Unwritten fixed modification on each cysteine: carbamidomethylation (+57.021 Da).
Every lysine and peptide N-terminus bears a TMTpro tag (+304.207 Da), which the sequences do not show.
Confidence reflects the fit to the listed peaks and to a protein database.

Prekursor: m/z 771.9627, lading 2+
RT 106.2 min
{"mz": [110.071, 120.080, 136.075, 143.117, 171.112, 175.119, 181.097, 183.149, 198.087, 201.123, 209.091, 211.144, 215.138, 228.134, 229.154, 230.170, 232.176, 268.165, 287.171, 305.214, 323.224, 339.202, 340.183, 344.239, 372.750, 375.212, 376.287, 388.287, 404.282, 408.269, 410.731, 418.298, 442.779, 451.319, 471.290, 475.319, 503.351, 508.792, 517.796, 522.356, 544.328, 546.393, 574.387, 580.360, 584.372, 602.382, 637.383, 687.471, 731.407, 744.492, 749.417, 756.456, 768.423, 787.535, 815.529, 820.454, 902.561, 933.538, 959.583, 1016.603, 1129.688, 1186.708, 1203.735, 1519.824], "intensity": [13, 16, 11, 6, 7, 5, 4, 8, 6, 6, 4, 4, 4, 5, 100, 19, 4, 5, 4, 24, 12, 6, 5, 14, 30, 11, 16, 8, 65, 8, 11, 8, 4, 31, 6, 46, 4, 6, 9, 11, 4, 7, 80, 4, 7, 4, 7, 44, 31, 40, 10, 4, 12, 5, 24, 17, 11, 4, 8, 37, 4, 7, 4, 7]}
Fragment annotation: 229.154 (y2 +PL) | 404.282 (b1 +V) | 475.319 (b2 +A) | 574.387 (b3 +V) | 687.471 (b4 +L) | 744.492 (b5 +G) | 815.529 (b6 +A) | 902.561 (b7 +S) | 959.583 (b8 +G) | 1016.603 (b9 +G) | 1129.688 (b10 +I) | 1186.708 (b11 +G) | 211.144 (y2-18) | 339.202 (y3-18) | 340.183 (y3-17) | 376.287 (a1) | 546.393 (a3) | 787.535 (a6) | 143.117 (AV-28 internal) | 171.112 (AV internal) | 228.134 (GGI internal) | 305.214 (whole tag)
Call: VAVLGASGGIGQPL
Confidence: very high, 99%
Mods: only the fixed ones; Formula: C63[13C]7H120N16[15N]2O20; Precursor error: +0.4 ppm; From protein: Malate dehydrogenase, mitochondrial (Mdh2, P08249); Position in protein: 27-40; Taxon: Mus musculus; Termini: one end was not made by the enzyme; Residues whose order the peaks leave open: P13-L14

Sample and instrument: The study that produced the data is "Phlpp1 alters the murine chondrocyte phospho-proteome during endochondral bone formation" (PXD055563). The biological source of the sample is Mus musculus. Sample details: material: chondrocytes; extract: total protein (unenriched); fraction: 01. Digestion of the proteins employed trypsin. Instrument used: Orbitrap Fusion Lumos.